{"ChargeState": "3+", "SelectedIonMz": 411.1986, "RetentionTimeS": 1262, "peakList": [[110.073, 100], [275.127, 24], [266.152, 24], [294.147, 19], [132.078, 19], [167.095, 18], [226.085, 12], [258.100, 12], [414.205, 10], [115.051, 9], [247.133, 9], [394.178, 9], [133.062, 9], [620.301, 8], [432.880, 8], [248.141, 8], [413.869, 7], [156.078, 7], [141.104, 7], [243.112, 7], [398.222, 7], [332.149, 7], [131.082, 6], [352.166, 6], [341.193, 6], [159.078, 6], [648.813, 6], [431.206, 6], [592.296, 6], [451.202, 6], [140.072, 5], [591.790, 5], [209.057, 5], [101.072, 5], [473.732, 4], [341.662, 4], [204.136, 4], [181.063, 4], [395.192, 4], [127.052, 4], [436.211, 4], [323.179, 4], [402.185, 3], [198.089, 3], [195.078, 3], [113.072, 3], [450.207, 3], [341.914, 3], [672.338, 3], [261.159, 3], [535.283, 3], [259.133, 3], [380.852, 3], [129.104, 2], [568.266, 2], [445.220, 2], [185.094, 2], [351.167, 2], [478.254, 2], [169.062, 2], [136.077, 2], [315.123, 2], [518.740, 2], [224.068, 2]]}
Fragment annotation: {"y6": 672.338, "b2": 243.112, "b2-17": 226.085, "Q immonium": 101.072}
Suggested sequence: NQVAM[Oxidation]NPQNTV
Posterior probability: 25%

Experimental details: The sample was taken from Oryctolagus sp. 'Rabbit_OD'. The study characterises a rabbit SUMO-remnant antibody that enriches peptides carrying the NQTGG remnant. It uses de novo sequencing of the antibody after digestion with different proteases, and cross-linking of the antibody with NQTGG-containing peptides, to map the paratope and key residues in the complementarity-determining regions. Antibody denatured in SDC/TCEP, alkylated with chloroacetamide, digested with various proteases (trypsin, chymotrypsin, LysC, GluC, AspN, others); antibody-peptide complexes cross-linked with DSS, DSSO or TBDSPP; nanoLC-MS/MS on Orbitrap instruments, some with FAIMS. The sample: material: purified SUMO-remnant antibody; treatment: cross-linked with NQTGG peptide (DSS). Peptides were generated by digestion with trypsin.